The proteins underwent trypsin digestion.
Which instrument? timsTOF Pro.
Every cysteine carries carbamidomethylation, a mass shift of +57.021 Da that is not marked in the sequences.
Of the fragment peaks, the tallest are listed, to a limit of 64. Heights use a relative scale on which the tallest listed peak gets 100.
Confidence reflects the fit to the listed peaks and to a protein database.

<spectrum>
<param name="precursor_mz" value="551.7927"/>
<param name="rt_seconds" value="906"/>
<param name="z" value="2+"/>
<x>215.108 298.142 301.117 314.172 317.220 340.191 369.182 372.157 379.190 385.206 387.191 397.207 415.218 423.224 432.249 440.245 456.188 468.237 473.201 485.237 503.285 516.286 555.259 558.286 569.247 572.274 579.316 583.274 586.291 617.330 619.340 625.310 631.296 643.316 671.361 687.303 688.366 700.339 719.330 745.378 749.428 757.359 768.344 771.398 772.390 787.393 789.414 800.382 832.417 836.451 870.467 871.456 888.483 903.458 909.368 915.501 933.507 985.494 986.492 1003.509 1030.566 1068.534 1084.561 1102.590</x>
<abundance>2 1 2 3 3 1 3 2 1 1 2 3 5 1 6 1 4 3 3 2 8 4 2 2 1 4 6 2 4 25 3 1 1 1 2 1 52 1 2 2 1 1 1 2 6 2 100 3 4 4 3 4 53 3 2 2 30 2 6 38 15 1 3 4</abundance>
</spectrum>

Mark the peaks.
mz,ion
317.220,y3
432.249,y4
503.285,y5
617.330,y6
688.366,y7
789.414,y8
888.483,y9
1003.509,y10
314.172,b3
415.218,b4
771.398,y8-H2O
772.390,y8-NH3
870.467,y9-H2O
871.456,y9-NH3
985.494,y10-H2O
986.492,y10-NH3
397.207,b4-H2O
583.274,b6-NH3
301.117,internal NAD
387.191,internal DVTA

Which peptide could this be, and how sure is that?
VDVTANADLGK 99%

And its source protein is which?
Disulfide-isomerase protein (AM587_10004515, W2HLE7), residues 88 to 98.

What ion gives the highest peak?
The signal at m/z 789.414 corresponds to y8, namely the last 8 residues (TANADLGK), charge 1+.